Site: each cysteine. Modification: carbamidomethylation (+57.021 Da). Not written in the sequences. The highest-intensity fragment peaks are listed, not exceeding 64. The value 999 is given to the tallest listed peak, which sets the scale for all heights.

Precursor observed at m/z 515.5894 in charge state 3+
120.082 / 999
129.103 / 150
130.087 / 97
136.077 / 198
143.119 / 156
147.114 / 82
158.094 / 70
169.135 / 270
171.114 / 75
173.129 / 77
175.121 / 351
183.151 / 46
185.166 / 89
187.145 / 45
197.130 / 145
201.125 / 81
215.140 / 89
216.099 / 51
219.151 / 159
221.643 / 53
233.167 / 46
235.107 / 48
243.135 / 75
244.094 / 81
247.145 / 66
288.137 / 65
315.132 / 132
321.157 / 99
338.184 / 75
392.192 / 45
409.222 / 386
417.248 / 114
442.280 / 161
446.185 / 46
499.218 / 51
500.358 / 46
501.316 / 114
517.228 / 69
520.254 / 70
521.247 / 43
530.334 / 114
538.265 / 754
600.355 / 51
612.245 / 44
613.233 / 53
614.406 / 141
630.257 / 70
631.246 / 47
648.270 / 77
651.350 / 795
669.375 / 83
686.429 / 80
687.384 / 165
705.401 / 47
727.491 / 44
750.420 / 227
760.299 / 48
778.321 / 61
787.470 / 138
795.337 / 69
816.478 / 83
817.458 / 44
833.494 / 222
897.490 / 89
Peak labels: 175.12 is y1; 338.18 is y2; 409.22 is y3; 538.27 is y4; 651.35 is y5; 750.42 is y6; 897.49 is y7; 517.23 is b5; 648.27 is b6; 795.34 is b7; 158.09 is y1-NH3; 321.16 is y2-NH3; 392.19 is y3-NH3; 520.25 is y4-H2O; 499.22 is b5-H2O; 630.26 is b6-H2O; 631.25 is b6-NH3; 215.14 is internal IE-CO; 216.10 is internal TN; 219.15 is internal FV-CO; 235.11 is internal AY; 243.14 is internal IE; 244.09 is internal NE; 247.15 is internal FV; 315.13 is internal NEA; 120.08 is imm(F); 136.08 is imm(Y)
Peptide matches:
1. TTNEAMFVIEAYR 0.99
Mods: none
Formula: C68H105N17O22S
Theoretical neutral mass: 1543.7341 Da
Intensity explained: 61%
Cleavages seen: 8 of 12
Neutral mass: 1543.746 Da
Order not fixed by the main ion series: T1-A5

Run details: This sample is of Arabidopsis thaliana origin. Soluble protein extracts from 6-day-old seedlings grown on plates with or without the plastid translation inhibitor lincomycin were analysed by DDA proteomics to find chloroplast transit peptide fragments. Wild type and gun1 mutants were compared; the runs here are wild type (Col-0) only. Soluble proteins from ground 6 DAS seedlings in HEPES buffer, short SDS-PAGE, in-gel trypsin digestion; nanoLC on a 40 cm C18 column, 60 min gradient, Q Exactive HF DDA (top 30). Sample details: strain: Col-0; genotype: wild type; material: seedlings (cotyledons); treatment: lincomycin; time: 6 days after sowing; extract: soluble protein fraction. Digestion: trypsin.